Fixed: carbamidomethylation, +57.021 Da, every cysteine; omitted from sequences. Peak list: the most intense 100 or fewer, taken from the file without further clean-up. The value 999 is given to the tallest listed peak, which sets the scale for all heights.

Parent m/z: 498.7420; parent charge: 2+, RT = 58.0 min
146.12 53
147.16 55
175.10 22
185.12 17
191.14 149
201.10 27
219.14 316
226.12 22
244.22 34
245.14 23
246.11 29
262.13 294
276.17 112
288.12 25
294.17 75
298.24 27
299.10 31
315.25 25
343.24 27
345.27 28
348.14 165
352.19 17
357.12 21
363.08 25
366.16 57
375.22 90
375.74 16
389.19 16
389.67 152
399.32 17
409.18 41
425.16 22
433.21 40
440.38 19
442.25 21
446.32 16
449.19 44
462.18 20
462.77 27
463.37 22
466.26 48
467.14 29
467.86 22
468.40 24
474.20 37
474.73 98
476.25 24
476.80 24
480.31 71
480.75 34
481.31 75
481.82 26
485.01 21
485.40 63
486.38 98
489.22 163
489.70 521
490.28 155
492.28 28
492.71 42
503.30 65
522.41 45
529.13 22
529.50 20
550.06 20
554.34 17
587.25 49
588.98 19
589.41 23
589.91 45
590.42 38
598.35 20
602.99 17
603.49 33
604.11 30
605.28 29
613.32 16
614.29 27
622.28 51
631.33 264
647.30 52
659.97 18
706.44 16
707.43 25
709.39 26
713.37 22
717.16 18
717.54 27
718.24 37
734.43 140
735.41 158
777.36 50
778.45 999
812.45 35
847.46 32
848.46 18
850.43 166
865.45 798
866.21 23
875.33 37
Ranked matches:
  MSFQQLDK	99%
Molecular formula: C43H69N11O14S | Theoretical neutral mass: 995.4746 Da | Explained intensity: 60% | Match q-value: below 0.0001 | Order not fixed by the main ion series: none
Interpreted peaks:
ion	m/z
y6	778.45
y7	865.45
parent-H2O++	489.70
b2	219.14
y2	262.13
y5	631.33
b7	850.43
b3-H2O	348.14
b6	735.41
y6++	389.67
a2	191.14
y3	375.22
y4	503.30
b3	366.16
y1	147.16
b5	622.28
y7-H2O	847.46
y5-NH3	614.29
b2-H2O	201.10
b4-H2O	476.25

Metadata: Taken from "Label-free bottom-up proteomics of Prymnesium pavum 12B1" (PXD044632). The sample was prepared from Prymnesium parvum. Sample details: strain: 12B1; material: lyophilized cell pellet; extract: tryptic peptides (urea/SDS lysate). Protein cleavage by trypsin. Mass spectrometer: Orbitrap Fusion. Fragmentation method: CID. Fragment tolerance: 0.5 m/z.